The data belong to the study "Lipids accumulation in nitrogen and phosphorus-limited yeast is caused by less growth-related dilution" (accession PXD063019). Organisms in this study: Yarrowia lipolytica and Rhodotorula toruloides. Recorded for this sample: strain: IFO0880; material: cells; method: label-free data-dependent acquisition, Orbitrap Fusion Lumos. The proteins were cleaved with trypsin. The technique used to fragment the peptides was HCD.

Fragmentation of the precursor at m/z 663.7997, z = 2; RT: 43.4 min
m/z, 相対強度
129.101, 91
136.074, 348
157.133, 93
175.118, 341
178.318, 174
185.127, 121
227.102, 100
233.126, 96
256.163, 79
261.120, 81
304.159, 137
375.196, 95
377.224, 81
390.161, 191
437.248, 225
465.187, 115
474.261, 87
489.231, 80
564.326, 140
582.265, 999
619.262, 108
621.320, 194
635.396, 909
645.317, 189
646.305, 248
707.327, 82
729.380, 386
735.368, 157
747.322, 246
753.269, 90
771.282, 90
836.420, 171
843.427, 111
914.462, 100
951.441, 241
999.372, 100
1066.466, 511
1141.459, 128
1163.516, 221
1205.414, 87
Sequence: YPDDTNFVAER
Estimated probability: 0.99
Modifications: none
Formula: C58H83N15O21
Calculated monoisotopic mass: 1325.5888 Da
Precursor mass error: -3.0 ppm
Share of listed intensity explained: 46%
Protein: BY PROTMAP: gi|472586964|gb|EMS24463.1| SWI/SNF family DNA-dependent ATPase Ris1 [Rhodosporidium toruloides NP11] gi|647394852|emb|CDR36086.1| RHTO0S01e13960g1_1 [Rhodosporidium toruloides] (FGENESH: predicted gene_2.294, A0A0K3C6G7)
Residues: 40-50
Species: Rhodotorula toruloides
Neutral mass: 1325.585 Da
Peak identities: imm(Y) 136.074, y1 175.118, a2 233.126, b2 261.120, y2 304.159, y3 375.196, y4 474.261, y10^2+ 582.265, y5 621.320, y6 735.368, y7 836.420, y8 951.441, y9 1066.466, y10 1163.516